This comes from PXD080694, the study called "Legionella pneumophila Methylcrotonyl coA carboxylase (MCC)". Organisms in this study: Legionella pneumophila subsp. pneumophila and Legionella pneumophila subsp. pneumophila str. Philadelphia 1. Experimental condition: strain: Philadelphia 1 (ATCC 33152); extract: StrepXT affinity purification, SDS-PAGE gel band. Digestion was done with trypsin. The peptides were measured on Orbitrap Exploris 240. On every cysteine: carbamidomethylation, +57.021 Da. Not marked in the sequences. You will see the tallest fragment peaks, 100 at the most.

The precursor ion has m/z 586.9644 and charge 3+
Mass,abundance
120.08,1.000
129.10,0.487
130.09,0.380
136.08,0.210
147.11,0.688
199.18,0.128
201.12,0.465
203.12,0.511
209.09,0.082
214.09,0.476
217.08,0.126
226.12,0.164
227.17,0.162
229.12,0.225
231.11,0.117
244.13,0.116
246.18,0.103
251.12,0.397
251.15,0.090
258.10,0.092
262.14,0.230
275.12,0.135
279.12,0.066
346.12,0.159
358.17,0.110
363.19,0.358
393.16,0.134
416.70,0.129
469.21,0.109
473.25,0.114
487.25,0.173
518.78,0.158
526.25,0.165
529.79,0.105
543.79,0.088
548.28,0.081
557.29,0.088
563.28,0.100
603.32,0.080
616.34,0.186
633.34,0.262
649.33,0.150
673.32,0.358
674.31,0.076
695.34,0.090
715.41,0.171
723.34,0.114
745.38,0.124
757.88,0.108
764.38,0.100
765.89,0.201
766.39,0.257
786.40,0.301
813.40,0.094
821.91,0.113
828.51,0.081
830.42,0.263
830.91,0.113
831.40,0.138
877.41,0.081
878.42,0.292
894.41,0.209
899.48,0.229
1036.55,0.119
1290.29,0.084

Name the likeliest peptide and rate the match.
VENKDHHLIFYTDK, 99%

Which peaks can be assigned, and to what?
- 120.08: F immonium
- 129.10: y1-18
- 130.09: y1-17
- 136.08: Y immonium
- 147.11: y1
- 199.18: internal LI-28
- 201.12: a2
- 217.08: internal TD
- 227.17: internal LI
- 229.12: b2
- 244.13: y2-18
- 251.15: internal HL
- 262.14: y2
- 275.12: internal HH
- 363.19: y3
- 487.25: b8(2+)
- 518.78: y8(2+)
- 526.25: y4
- 543.79: b9(2+)
- 673.32: y5
- 723.34: b6
- 765.89: y12(2+)
- 766.39: y12(2+) iso1
- 786.40: y6
- 821.91: y13-17(2+)
- 830.42: y13(2+)
- 899.48: y7
- 1036.55: y8

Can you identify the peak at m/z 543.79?
m/z 543.79 is b9(2+): the first 9 residues (VENKDHHLI), charge 2+.

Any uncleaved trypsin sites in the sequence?
The enzyme failed to cut after K4, giving a count of 1.

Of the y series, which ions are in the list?
y1, y2, y3, y4, y5, y6, y7, y8, y12 and y13.

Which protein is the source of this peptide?
Biotin carboxylase (lpg1829, Q5ZUG9, Legionella pneumophila), residues 570 to 583.